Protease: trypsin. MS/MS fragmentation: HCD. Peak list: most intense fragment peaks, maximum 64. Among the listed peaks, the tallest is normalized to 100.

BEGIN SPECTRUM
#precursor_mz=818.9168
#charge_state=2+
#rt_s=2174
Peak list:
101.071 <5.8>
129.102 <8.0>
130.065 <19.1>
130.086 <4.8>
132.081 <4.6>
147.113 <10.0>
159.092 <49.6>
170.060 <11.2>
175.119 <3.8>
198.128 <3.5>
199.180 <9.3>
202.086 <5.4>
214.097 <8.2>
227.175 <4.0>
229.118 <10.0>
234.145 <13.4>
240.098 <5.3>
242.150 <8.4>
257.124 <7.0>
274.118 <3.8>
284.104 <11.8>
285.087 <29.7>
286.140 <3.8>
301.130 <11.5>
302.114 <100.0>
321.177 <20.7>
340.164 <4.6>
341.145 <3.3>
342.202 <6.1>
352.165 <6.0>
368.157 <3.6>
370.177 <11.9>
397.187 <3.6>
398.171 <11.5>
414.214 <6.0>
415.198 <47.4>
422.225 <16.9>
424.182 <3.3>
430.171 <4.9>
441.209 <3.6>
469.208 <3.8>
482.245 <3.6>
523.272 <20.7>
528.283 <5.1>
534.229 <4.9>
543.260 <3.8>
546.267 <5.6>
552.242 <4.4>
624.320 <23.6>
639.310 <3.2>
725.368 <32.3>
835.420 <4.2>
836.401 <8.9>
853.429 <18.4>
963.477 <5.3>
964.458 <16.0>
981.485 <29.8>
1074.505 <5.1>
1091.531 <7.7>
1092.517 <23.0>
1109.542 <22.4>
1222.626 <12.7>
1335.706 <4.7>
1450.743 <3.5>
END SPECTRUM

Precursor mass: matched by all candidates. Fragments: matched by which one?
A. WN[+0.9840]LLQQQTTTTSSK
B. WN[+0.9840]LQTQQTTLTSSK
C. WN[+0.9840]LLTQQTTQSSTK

A
Matches (b and y ions) = 16 for A, 10 for B and 9 for C.

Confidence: almost certain
Peak annotations: 101.071 (immonium Q) | 129.102 (y(1)-H2O) | 130.086 (y(1)-NH3) | 147.113 (y(1)) | 159.092 (immonium W) | 199.180 (internal LL-CO) | 227.175 (internal LL) | 229.118 (internal N[+0.9840]L) | 234.145 (y(2)) | 242.150 (internal LQ) | 257.124 (internal QQ) | 274.118 (a(2)) | 284.104 (b(2)-H2O) | 285.087 (b(2)-NH3) | 302.114 (b(2)) | 321.177 (y(3)) | 342.202 (internal N[+0.9840]LL) | 397.187 (b(3)-H2O) | 398.171 (b(3)-NH3) | 415.198 (b(3)) | 422.225 (y(4)) | 482.245 (y(9)-H2O²⁺) | 523.272 (y(5)) | 528.283 (b(4)) | 546.267 (y(10)-H2O²⁺) | 624.320 (y(6)) | 639.310 (b(5)-NH3) | 725.368 (y(7)) | 835.420 (y(8)-H2O) | 836.401 (y(8)-NH3) | 853.429 (y(8)) | 963.477 (y(9)-H2O) | 964.458 (y(9)-NH3) | 981.485 (y(9)) | 1091.531 (y(10)-H2O) | 1092.517 (y(10)-NH3) | 1109.542 (y(10)) | 1222.626 (y(11)) | 1335.706 (y(12)) | 1450.743 (y(13))